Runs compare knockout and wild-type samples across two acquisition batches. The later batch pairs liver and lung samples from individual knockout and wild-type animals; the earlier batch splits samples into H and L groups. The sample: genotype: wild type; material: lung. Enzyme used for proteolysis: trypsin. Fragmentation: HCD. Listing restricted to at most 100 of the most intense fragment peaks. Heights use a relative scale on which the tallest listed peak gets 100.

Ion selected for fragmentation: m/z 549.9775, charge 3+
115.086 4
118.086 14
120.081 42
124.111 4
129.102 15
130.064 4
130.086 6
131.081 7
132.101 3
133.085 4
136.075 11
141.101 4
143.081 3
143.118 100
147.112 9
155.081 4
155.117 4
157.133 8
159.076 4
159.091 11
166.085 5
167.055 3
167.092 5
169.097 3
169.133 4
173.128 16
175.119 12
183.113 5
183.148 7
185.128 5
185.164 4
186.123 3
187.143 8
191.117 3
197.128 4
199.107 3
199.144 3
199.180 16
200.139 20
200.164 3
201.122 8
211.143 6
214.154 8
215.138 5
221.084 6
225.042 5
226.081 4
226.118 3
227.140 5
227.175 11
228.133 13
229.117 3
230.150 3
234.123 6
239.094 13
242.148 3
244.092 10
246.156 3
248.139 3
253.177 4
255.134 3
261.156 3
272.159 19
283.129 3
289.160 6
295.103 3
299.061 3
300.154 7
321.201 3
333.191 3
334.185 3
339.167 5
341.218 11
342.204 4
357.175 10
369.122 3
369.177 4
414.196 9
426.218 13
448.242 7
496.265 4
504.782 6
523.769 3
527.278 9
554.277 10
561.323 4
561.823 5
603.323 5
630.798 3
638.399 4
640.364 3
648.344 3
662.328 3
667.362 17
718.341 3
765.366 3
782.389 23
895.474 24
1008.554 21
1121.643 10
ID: [Carbamidomethyl]-LENLLLLDLQHNR
Posterior probability: 70%
Lower-ranked matches: none in contention
Measured neutral mass: 1646.911 Da
Identified fragments: [(143.118, "a1"), (175.119, "y1"), (272.159, "a2"), (289.160, "y2"), (300.154, "b2"), (334.185, "y5²⁺"), (339.167, "int. ENL-H2O"), (341.218, "int. NLL"), (342.204, "int. LLD"), (357.175, "int. ENL"), (414.196, "b3"), (426.218, "y3"), (448.242, "y7²⁺"), (496.265, "y8-NH3²⁺"), (504.782, "y8²⁺"), (527.278, "b4"), (554.277, "y4"), (561.323, "y9²⁺"), (561.823, "y9²⁺ M+1"), (640.364, "b5"), (667.362, "y5"), (765.366, "y6-NH3"), (782.389, "y6"), (895.474, "y7"), (1008.554, "y8"), (1121.643, "y9")]